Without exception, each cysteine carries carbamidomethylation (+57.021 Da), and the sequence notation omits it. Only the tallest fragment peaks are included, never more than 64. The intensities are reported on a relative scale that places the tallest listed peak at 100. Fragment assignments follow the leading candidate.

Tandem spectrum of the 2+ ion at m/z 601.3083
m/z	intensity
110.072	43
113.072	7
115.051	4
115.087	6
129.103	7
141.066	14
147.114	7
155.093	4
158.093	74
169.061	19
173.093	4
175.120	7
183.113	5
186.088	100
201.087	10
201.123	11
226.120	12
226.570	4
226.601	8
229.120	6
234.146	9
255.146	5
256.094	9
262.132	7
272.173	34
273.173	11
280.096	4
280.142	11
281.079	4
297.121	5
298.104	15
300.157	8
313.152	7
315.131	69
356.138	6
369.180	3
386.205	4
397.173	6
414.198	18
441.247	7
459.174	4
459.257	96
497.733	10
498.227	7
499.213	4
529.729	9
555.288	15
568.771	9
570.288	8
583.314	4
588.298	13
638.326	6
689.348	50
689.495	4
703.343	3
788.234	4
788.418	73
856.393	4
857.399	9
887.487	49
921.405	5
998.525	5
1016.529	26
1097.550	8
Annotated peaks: y1+ +K (147.114), y2+ +S (234.146), y4+ +PQ (459.257), y5+ +E (588.298), y6+ +T (689.348), y7+ +V (788.418), y8+ +V (887.487), y9+ +E (1016.529), b2+ +NA (186.088), b3+ +E (315.131), b4+ +V (414.198), y1-H2O+ (129.103), y4-H2O+ (441.247), y5-H2O+ (570.288), y9-H2O+ (998.525), b2-NH3+ (169.061), b3-H2O+ (297.121), b3-NH3+ (298.104), b4-NH3+ (397.173), a2+ (158.093), a4+ (386.205), int(AE-CO) (173.093), int(VT-H2O) (183.113), int(AE) (201.087), int(VT) (201.123), int(PQ) (226.120), int(EV) (229.120), int(AEV) (300.157), int(PQS) (313.152)
Match: NAEVVTEPQSK (99%)
Mods: none | Theoretical neutral mass: 1200.5986 Da | Error: +2.8 ppm | From protein: Photosynthetic NDH subunit of lumenal location 5, chloroplastic (PNSL5, Q9ASS6) | Residues: 77-87 | Taxon: Arabidopsis thaliana | Measured neutral mass: 1200.602 Da | Peptide ends: one end was not made by the enzyme | Stretches of unproven order: N1-A2, P8-Q9

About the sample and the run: Origin (species): Arabidopsis thaliana. The digest was prepared with trypsin. Run on Orbitrap Exploris 240, fragmented with HCD.